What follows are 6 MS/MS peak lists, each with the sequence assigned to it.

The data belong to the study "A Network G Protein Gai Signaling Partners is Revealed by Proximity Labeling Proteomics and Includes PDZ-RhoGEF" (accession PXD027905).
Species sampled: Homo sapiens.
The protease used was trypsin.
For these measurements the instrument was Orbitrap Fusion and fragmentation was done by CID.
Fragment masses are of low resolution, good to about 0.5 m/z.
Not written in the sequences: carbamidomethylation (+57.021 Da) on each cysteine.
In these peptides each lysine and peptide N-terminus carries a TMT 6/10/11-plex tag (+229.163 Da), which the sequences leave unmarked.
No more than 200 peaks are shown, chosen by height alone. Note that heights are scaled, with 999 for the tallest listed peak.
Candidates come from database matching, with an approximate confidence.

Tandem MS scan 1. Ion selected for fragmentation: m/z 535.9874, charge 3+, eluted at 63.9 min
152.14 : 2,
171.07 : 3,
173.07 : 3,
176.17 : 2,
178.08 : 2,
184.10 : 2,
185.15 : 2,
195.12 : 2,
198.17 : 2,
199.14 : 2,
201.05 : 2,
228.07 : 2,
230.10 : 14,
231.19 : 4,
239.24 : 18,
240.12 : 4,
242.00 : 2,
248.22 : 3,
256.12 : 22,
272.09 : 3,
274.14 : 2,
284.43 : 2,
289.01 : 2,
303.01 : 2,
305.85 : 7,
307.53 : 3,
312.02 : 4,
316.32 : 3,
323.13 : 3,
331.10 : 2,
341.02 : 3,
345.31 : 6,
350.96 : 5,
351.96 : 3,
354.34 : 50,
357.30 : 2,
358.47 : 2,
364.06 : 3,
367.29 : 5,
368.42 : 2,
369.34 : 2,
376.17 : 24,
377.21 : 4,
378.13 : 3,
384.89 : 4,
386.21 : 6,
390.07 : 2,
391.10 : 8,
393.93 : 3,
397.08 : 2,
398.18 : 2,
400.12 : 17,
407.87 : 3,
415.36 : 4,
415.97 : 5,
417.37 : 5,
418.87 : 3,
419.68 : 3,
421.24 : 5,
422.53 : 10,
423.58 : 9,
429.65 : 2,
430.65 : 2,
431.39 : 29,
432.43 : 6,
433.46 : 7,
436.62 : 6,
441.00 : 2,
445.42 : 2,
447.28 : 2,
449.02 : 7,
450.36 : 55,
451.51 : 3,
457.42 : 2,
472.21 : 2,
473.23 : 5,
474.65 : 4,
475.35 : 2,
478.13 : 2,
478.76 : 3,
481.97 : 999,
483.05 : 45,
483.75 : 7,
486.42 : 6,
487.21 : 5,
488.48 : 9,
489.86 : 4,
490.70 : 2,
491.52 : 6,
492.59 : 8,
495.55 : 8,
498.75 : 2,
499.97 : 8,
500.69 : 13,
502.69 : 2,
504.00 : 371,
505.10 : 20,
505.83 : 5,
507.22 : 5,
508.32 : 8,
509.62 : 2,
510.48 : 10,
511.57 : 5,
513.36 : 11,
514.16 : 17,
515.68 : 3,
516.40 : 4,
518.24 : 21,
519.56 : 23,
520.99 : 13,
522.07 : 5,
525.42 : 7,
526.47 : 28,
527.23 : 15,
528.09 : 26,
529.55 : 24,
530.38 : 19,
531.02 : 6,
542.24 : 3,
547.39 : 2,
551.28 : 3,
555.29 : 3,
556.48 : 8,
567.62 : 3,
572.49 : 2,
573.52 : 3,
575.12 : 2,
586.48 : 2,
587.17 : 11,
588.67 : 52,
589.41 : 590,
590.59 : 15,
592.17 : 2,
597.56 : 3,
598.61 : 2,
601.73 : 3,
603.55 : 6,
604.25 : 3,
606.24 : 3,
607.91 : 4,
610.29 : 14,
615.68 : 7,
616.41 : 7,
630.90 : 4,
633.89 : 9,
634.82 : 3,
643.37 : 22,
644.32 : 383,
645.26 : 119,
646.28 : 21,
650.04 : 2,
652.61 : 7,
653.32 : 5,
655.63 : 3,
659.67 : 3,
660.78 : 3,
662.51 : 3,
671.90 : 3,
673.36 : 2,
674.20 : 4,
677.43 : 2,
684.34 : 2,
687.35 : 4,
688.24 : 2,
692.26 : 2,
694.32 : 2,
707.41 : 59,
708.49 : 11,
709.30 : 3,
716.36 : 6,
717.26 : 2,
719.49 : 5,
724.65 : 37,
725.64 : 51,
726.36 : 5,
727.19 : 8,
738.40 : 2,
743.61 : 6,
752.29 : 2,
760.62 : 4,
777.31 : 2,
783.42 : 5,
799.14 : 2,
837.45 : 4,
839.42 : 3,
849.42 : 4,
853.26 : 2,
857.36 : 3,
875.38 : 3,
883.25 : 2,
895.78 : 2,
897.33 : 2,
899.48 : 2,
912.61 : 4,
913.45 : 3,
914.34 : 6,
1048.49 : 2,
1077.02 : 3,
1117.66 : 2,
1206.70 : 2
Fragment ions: y1 = 376.17, y4 = 707.41, y6++ = 481.97, b4 = 644.32, b6++ = 450.36, y1 iso1 = 377.21, b4 iso1 = 645.26, y4 iso1 = 708.49
Likeliest peptide: AVEDVRPPHK
Confidence: 0.99
Could also be: none

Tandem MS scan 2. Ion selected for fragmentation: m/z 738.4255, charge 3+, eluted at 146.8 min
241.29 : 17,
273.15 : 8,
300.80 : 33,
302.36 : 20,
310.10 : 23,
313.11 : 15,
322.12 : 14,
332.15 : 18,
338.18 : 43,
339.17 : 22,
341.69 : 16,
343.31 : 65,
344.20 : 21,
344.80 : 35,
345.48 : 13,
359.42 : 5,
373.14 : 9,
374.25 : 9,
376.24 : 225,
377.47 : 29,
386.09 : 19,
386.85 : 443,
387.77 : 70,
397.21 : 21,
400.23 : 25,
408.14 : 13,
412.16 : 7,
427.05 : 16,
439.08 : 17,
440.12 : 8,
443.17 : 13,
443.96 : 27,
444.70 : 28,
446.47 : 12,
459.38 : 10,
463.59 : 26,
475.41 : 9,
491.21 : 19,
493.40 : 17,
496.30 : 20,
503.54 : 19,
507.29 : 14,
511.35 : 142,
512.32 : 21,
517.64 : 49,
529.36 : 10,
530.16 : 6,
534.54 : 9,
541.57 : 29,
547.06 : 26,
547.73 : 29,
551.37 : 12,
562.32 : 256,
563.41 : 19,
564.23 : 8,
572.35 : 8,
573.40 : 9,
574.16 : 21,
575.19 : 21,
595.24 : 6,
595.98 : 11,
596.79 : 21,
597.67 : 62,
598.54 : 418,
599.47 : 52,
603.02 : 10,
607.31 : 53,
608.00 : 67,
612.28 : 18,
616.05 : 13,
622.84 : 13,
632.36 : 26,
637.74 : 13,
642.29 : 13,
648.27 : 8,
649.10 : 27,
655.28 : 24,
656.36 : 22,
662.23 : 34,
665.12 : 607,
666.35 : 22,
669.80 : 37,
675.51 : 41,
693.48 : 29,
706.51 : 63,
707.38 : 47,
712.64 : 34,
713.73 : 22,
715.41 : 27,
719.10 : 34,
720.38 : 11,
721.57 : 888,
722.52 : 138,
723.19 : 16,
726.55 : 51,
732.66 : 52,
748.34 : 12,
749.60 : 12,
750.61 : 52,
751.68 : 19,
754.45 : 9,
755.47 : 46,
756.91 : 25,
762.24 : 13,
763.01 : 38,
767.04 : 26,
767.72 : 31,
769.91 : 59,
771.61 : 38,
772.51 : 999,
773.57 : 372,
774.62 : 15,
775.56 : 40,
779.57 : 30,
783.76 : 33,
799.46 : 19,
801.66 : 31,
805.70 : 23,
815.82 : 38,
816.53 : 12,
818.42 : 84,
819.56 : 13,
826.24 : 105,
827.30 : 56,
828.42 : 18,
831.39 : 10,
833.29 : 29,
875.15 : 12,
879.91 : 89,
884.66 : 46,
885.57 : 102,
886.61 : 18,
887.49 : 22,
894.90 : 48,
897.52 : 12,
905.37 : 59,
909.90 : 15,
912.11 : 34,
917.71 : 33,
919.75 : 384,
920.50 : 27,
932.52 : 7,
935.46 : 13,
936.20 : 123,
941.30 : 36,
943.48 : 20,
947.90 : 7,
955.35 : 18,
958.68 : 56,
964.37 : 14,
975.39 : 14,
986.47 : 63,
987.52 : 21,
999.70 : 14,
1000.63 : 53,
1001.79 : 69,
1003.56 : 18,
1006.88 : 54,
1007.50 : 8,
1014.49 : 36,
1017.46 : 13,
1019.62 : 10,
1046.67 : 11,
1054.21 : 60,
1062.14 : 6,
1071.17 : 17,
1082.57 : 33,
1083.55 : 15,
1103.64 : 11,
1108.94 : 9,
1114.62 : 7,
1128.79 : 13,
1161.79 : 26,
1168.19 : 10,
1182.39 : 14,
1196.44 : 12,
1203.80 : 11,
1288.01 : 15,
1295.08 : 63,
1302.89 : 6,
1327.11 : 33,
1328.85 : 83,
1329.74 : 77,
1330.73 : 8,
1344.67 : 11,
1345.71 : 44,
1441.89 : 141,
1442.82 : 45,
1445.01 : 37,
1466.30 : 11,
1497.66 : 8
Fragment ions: y1 = 376.24, y2 = 562.32, y3 = 675.51, y4 = 772.51, y4++ = 386.85, y5 = 885.57, y6 = 1000.63, y13++ = 887.49, y14++ = 936.20, b1 = 343.31, b3 = 511.35, b10 = 1328.85, b10++ = 665.12, b11 = 1441.89, b11++ = 721.57, b12++ = 769.91, b13++ = 826.24, b14++ = 919.75, b8-H2O = 1082.57, b9-H2O++ = 598.54, b3 iso1 = 512.32, y2 iso1 = 563.41, y4 iso1 = 773.57, y5 iso1 = 886.61, b8-H2O iso1 = 1083.55, b11 iso1 = 1442.82
Likeliest peptide: LPAPFEESLDLPLWK
Confidence: 0.99
Could also be: none

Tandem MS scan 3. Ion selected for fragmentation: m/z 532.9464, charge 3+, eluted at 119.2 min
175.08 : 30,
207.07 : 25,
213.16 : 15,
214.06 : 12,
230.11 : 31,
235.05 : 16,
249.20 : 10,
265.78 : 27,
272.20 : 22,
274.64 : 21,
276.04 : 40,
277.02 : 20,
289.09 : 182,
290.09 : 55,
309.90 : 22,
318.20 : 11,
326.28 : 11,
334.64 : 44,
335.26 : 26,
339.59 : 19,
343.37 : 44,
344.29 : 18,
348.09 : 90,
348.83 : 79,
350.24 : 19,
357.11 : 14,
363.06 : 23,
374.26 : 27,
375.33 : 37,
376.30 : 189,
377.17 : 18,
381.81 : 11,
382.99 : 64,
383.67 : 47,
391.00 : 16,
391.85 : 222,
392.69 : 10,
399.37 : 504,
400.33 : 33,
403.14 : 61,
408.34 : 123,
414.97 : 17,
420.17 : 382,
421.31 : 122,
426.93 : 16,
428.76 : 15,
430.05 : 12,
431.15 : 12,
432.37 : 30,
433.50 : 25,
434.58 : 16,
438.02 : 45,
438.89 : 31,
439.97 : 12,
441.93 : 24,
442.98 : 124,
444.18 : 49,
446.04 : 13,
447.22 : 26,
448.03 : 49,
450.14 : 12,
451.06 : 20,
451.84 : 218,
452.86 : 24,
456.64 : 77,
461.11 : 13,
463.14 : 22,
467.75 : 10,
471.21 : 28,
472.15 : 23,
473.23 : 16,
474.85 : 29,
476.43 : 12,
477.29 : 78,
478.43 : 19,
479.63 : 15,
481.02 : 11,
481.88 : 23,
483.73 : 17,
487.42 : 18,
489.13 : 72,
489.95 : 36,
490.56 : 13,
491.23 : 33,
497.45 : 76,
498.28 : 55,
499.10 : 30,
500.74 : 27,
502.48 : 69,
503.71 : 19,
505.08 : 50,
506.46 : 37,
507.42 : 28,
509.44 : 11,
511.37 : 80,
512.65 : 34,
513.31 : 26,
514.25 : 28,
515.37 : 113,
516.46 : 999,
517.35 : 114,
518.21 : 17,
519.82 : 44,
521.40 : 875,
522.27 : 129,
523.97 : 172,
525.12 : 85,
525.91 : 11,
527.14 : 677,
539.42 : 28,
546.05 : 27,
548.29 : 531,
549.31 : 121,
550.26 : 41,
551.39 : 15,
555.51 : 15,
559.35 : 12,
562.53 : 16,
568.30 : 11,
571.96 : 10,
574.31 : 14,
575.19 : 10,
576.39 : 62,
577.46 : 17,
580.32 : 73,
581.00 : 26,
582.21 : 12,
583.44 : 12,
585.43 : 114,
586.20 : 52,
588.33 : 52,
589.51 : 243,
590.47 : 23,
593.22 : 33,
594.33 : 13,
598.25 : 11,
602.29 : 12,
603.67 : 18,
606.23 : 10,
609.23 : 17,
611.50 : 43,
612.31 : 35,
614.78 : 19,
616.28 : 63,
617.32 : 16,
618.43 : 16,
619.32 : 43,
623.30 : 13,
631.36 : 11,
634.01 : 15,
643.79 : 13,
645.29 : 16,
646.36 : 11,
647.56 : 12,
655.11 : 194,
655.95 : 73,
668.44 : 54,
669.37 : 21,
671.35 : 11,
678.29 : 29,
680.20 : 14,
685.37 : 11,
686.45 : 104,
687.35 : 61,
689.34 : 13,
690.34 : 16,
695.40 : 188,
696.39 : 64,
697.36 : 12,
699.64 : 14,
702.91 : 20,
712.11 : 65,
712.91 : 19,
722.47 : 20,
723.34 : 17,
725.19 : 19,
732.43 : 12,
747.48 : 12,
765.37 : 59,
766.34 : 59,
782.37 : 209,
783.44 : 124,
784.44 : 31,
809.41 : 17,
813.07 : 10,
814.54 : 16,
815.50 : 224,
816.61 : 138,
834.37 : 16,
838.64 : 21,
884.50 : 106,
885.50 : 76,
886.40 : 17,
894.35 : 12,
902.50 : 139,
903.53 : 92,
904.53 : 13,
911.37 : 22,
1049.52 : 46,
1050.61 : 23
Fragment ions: y1 = 175.08, y2 = 289.09, y3 = 420.17, y4 = 548.29, y5 = 695.40, y5++ = 348.09, y6 = 782.37, y6++ = 391.85, y7 = 911.37, b3 = 585.43, b4 = 686.45, b5 = 815.50, b5++ = 408.34, b6 = 902.50, b6++ = 451.84, b7 = 1049.52, b8++ = 589.51, b9++ = 655.11, b4-H2O = 668.44, b5-H2O++ = 399.37, b6-H2O = 884.50, b6-H2O++ = 442.98, b7-H2O++ = 516.46, parent-H2O+++ = 527.14, y3 iso1 = 421.31, y4 iso1 = 549.31, b4-H2O iso1 = 669.37, b4 iso1 = 687.35, y5 iso1 = 696.39, y6 iso1 = 783.44, b5 iso1 = 816.61, b6-H2O iso1 = 885.50, b6 iso1 = 903.53, b7 iso1 = 1050.61
Likeliest peptide: LLETESFQMNR
Confidence: 0.99
Could also be: none

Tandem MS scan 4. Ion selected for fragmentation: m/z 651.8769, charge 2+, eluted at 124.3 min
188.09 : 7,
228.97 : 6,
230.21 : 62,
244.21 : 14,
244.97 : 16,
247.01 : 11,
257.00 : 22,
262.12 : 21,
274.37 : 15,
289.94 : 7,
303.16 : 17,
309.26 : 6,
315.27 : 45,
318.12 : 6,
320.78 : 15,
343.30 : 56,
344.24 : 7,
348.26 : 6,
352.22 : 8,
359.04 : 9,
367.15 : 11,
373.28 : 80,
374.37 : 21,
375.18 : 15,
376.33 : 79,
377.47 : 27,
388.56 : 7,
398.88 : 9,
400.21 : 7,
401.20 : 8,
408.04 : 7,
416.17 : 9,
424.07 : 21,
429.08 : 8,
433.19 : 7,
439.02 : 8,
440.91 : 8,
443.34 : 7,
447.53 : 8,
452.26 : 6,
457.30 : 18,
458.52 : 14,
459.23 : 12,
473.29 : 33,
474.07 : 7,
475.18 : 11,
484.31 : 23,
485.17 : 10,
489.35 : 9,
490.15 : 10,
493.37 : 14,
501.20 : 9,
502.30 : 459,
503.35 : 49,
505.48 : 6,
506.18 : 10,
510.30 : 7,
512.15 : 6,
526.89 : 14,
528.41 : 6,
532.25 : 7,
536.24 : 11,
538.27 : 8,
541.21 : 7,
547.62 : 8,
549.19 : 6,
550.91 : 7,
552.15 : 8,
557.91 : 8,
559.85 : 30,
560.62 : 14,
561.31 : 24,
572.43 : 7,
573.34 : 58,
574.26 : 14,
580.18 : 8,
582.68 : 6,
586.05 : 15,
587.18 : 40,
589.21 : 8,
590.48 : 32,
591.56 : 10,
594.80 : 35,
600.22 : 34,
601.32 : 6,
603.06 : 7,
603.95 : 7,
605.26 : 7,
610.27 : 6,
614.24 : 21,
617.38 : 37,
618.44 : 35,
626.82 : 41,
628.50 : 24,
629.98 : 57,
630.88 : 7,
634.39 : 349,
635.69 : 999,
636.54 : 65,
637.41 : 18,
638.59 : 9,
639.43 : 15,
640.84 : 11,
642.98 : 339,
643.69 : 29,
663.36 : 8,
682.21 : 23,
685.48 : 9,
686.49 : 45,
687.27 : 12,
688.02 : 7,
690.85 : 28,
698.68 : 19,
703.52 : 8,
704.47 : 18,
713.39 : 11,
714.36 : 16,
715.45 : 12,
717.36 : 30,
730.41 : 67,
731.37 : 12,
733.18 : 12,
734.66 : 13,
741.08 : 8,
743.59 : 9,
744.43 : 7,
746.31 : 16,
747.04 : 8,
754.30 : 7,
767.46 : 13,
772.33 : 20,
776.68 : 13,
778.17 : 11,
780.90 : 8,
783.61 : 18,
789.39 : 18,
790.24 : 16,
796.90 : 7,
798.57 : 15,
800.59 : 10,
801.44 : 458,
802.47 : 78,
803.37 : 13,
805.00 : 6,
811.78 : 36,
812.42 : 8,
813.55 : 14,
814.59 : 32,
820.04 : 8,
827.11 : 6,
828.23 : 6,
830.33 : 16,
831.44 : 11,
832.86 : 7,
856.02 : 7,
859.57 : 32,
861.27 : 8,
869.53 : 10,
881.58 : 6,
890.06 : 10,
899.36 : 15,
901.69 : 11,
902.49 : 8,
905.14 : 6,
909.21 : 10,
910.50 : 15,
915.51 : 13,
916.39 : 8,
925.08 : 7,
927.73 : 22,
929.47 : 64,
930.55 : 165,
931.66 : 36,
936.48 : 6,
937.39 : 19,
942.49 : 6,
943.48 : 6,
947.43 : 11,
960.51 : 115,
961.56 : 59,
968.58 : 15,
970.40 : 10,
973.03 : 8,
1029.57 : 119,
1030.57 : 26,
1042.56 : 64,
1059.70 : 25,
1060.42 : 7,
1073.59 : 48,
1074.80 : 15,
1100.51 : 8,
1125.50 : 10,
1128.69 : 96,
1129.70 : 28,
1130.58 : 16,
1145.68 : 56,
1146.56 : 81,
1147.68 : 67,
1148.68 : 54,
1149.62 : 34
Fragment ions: y4 = 502.30, y5 = 617.38, y6 = 730.41, y8 = 960.51, b1 = 343.30, b3 = 573.34, b4 = 686.49, b5 = 801.44, b7 = 1029.57, b8 = 1128.69, y4-H2O = 484.31, y5-NH3 = 600.22, a1 = 315.27, parent-H2O++ = 642.98, y4 iso1 = 503.35, b3 iso1 = 574.26, y5-NH3 iso1 = 601.32, y6 iso1 = 731.37, b5 iso1 = 802.47, y8 iso1 = 961.56, b7 iso1 = 1030.57, b8 iso1 = 1129.70
Likeliest peptide: LETLDLDVR
Confidence: 0.98
Could also be: none

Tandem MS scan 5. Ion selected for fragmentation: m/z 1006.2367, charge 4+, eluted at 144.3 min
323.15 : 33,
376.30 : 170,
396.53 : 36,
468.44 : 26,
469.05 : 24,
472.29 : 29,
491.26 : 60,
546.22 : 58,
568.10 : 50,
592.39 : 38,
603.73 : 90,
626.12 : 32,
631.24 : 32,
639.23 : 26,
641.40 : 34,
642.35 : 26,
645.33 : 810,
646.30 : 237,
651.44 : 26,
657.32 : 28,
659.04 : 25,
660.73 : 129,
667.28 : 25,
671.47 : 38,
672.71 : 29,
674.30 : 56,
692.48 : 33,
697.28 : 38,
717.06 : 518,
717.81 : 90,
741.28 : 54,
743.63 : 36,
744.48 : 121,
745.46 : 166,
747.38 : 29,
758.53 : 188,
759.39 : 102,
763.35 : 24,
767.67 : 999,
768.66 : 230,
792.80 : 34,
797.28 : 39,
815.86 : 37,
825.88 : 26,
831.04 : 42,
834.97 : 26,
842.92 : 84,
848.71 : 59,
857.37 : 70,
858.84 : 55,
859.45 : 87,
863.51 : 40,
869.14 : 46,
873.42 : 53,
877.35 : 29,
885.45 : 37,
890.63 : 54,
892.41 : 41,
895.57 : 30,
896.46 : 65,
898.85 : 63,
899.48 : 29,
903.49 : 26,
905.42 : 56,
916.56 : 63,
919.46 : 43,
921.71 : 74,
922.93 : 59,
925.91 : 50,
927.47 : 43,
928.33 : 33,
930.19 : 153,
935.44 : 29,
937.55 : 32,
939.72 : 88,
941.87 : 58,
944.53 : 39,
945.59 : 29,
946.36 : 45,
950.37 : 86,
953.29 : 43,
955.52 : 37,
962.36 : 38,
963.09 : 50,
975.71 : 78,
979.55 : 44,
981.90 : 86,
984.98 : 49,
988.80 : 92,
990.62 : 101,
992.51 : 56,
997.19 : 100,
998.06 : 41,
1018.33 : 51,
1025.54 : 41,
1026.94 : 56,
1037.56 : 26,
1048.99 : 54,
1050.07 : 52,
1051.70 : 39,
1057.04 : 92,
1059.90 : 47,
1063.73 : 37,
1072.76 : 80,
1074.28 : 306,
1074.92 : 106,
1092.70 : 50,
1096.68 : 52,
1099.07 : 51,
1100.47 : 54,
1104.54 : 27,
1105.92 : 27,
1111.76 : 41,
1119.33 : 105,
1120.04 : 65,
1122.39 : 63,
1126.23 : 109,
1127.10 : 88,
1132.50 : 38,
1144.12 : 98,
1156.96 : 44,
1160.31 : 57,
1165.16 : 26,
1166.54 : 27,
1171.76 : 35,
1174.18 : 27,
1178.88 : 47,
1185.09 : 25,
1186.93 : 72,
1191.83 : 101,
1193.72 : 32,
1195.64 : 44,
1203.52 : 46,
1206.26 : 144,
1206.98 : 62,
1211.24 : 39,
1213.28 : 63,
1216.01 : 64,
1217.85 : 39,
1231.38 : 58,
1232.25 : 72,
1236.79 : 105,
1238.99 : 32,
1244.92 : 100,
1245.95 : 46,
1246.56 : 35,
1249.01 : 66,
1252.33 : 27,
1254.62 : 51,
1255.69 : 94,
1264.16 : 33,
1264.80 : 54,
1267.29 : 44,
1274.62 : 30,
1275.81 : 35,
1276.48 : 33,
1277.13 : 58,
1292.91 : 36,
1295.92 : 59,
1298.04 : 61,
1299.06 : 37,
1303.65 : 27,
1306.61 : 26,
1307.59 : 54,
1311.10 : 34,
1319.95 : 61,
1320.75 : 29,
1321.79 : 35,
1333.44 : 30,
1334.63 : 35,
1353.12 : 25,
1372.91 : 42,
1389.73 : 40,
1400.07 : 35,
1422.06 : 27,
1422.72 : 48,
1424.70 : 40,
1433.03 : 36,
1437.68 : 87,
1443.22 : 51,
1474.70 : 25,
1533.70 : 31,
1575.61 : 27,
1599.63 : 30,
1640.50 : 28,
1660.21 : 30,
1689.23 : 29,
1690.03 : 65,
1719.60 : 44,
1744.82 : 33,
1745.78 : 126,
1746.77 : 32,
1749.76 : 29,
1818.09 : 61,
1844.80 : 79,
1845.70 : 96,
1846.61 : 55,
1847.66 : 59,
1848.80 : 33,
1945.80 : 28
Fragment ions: y1 = 376.30, y2 = 491.26, y4 = 645.33, y5 = 744.48, y6 = 859.45, y7 = 990.62, y21++ = 1244.92, b9++ = 603.73, b10++ = 660.73, b11++ = 717.06, b12++ = 767.67, b15++ = 939.72, b18++ = 1074.28, y4 iso1 = 646.30
Likeliest peptide: ADPNHLVDDLLTPCSPGDPGAIEMTWMDVPGDK
Confidence: 0.99
Could also be: none

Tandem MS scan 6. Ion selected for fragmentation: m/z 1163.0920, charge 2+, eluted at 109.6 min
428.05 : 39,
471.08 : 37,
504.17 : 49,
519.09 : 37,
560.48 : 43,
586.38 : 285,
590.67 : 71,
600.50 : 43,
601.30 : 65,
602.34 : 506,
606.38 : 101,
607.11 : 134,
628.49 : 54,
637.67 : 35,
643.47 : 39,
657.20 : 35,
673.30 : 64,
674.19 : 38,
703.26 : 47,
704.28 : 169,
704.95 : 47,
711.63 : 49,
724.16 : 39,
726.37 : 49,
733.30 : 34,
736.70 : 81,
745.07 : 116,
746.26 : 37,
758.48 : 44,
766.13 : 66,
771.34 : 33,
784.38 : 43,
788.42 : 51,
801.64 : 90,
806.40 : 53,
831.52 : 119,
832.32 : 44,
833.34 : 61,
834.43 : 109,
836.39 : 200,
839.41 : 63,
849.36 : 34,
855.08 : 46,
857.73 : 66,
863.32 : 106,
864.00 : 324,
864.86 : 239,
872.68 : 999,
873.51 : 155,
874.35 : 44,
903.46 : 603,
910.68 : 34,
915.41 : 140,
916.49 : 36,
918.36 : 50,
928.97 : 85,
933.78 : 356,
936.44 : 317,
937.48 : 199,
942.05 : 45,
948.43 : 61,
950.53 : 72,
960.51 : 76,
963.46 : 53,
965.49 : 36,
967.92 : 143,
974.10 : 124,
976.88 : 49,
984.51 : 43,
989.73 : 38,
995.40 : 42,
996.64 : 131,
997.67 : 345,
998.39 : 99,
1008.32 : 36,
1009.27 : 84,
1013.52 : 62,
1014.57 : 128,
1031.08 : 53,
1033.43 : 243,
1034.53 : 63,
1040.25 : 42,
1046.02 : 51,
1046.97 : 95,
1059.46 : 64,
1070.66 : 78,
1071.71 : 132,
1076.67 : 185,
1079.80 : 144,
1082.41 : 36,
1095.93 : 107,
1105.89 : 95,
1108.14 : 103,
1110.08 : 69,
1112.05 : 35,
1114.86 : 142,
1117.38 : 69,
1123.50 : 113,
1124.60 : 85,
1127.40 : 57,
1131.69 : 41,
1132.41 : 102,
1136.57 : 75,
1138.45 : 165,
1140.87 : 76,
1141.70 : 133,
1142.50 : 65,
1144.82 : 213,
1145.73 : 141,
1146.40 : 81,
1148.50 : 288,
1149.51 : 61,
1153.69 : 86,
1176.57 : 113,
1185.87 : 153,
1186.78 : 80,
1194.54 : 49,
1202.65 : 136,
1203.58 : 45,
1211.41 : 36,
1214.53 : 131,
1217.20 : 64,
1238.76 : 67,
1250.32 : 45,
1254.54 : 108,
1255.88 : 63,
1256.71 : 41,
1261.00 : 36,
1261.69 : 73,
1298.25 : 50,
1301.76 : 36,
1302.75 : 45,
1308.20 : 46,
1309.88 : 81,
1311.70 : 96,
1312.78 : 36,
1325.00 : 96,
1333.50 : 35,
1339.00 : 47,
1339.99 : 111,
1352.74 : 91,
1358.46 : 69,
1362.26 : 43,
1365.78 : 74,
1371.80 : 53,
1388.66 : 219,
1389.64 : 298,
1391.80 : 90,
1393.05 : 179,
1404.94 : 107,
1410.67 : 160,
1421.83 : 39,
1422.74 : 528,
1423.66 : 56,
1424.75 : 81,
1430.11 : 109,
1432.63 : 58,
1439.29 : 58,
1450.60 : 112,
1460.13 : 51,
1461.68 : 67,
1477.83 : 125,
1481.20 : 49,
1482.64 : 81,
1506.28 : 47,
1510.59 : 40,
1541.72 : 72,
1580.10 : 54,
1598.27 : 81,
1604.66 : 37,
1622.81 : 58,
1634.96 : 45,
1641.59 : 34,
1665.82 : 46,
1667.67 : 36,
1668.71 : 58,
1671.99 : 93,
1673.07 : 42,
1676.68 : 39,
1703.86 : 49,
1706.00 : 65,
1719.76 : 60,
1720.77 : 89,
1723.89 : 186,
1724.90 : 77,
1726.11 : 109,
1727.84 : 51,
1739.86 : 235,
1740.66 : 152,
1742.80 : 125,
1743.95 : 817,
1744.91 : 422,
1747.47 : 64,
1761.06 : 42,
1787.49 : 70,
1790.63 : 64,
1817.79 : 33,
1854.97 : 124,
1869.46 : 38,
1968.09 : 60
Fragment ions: y3 = 602.34, y6 = 915.41, y7 = 1014.57, y8 = 1071.71, y9 = 1202.65, y10 = 1365.78, y11 = 1422.74, y14 = 1739.86, y15 = 1854.97, b4 = 586.38, b6 = 788.42, b7 = 903.46, b8 = 960.51, b9 = 1123.50, b10 = 1254.54, b11 = 1311.70, b12 = 1410.67, b15 = 1723.89, y6 iso1 = 916.49, b9 iso1 = 1124.60, y9 iso1 = 1203.58, b11 iso1 = 1312.78, y11 iso1 = 1423.66, b15 iso1 = 1724.90
Likeliest peptide: GALDTTDGYMGVNQAPEK
Confidence: 0.99
Could also be: none